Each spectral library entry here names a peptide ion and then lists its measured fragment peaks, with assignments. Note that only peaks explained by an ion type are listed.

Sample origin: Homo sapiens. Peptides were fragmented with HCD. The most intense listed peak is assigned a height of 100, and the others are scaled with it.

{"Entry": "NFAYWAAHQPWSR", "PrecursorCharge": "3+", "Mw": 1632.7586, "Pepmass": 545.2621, "ions": [[110.071, 48, "imm H"], [120.081, 100, "imm F"], [136.075, 56, "imm Y"], [159.091, 75, "imm W"], [175.118, 19, "y1"], [209.103, 9, "int AH"], [234.123, 94, "a2"], [245.091, 15, "b2-NH3"], [262.118, 32, "b2"], [266.124, 11, "int HQ"], [274.118, 12, "int WS"], [284.139, 9, "int PW"], [322.154, 12, "int YW-CO"], [333.155, 16, "b3"], [337.159, 7, "int AHQ"], [350.149, 11, "int YW"], [405.703, 18, "y6^2"], [421.186, 16, "int AYW"], [441.222, 9, "y7^2"], [476.739, 20, "y8^2"], [561.265, 12, "y9-NH3^2"], [569.779, 25, "y9^2"], [651.311, 12, "y10^2"], [656.315, 10, "y5-NH3"], [673.339, 32, "y5"], [686.831, 14, "y11^2"], [810.398, 33, "y6"], [881.434, 28, "y7"], [952.471, 37, "y8"], [1138.554, 11, "y9"]]}
Match probability: 99%

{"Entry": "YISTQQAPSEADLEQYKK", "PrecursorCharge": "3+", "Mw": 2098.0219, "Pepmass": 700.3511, "ions": [[249.160, 100, "a2"], [277.154, 22, "b2"], [445.205, 8, "int STQQ"], [566.331, 7, "y4"], [654.331, 28, "y11^2"], [689.846, 8, "y12^2"], [695.369, 7, "y5"], [745.361, 20, "y13-NH3^2"], [808.458, 16, "y6"], [809.399, 16, "y14-NH3^2"], [817.898, 7, "y14^2"], [911.945, 41, "y16^2"], [923.492, 6, "y7"], [994.513, 13, "y8"], [1210.595, 6, "y10"], [1307.639, 88, "y11"], [1378.679, 23, "y12"]]}
Match probability: 99%

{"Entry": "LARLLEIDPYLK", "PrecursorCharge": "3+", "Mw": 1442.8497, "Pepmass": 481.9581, "ions": [[102.055, 12, "imm E"], [129.102, 14, "y1-H2O"], [130.086, 9, "y1-NH3"], [136.076, 18, "imm Y"], [147.113, 21, "y1"], [157.133, 7, "a2"], [229.118, 8, "int ID"], [233.128, 17, "int PY-CO"], [242.186, 5, "y2-H2O"], [260.197, 29, "y2"], [260.659, 15, "y4^2"], [261.123, 33, "int PY"], [313.234, 5, "a3"], [341.229, 16, "b3"], [348.724, 5, "b6^2"], [374.208, 13, "int PYL"], [376.150, 10, "int DPY"], [423.259, 14, "y3"], [426.318, 11, "a4"], [454.315, 17, "b4"], [520.313, 100, "y4"], [539.404, 10, "a5"], [567.397, 29, "b5"], [635.339, 20, "y5"], [665.888, 14, "y11^2"], [668.445, 16, "a6"], [696.439, 82, "b6"], [748.425, 13, "y6"], [877.465, 6, "y7"], [924.546, 7, "b8"]]}
Match probability: 99%